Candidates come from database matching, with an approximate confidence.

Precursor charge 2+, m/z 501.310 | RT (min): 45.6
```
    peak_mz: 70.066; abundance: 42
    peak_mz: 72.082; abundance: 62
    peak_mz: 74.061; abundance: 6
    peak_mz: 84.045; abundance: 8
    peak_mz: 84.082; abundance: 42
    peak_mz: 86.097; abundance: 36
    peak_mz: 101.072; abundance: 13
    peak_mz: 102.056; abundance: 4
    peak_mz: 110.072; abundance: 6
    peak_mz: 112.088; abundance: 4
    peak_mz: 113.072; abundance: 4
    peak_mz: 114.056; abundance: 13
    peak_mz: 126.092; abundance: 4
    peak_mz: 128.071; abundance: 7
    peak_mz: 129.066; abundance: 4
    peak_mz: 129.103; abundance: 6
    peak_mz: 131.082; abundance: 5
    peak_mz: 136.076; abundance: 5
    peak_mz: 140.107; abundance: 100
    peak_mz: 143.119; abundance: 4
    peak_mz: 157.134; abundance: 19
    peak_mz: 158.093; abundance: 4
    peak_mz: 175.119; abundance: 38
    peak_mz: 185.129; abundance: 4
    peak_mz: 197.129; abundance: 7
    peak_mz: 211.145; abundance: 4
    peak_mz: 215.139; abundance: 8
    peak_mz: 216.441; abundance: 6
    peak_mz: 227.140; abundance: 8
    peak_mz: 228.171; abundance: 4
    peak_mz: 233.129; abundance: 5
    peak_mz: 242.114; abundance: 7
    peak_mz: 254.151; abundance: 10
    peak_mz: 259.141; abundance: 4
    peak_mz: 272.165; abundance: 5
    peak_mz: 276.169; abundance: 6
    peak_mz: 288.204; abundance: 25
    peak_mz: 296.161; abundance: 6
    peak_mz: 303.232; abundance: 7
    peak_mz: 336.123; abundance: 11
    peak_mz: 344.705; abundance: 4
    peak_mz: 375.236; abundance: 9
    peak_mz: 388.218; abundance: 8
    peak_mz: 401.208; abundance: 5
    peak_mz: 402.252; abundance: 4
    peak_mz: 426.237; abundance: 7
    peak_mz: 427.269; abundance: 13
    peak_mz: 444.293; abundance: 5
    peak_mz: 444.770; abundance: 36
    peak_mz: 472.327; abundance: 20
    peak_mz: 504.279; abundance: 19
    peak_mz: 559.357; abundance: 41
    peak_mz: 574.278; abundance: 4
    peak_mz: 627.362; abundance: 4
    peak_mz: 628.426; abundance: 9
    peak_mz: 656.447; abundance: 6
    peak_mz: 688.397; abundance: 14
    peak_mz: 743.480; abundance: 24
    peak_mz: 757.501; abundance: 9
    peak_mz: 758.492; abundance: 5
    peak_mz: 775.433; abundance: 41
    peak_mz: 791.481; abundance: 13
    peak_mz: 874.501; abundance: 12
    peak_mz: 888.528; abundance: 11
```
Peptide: IPYK(+56.03)VVAR (highly likely, 90%)
Chemical formula: C48H80N12O11; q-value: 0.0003; Taxon: Homo sapiens; Measured neutral mass: 1000.605 Da; Residues the ladder does not order: Y3-K4, V5-A7
Matched peaks: [(175.119, "y1"), (444.293, "y4"), (791.481, "y6"), (888.528, "y7"), (444.770, "y7++"), (211.145, "b2"), (158.093, "y1-NH3"), (427.269, "y4-NH3"), (70.066, "imm(P)"), (72.082, "imm(V)"), (86.097, "imm(L/I)"), (112.088, "imm(R-NH3)"), (136.076, "imm(Y)")]

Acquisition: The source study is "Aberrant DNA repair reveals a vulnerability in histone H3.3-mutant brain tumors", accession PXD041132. The origin of the sample is Homo sapiens. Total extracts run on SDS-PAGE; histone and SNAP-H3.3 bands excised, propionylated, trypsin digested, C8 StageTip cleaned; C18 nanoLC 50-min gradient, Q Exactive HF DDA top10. The sample: strain: U2OS; material: cells (histone gel bands from total extract). Protein cleavage by trypsin. Instrument: Q Exactive HF; fragmentation: HCD.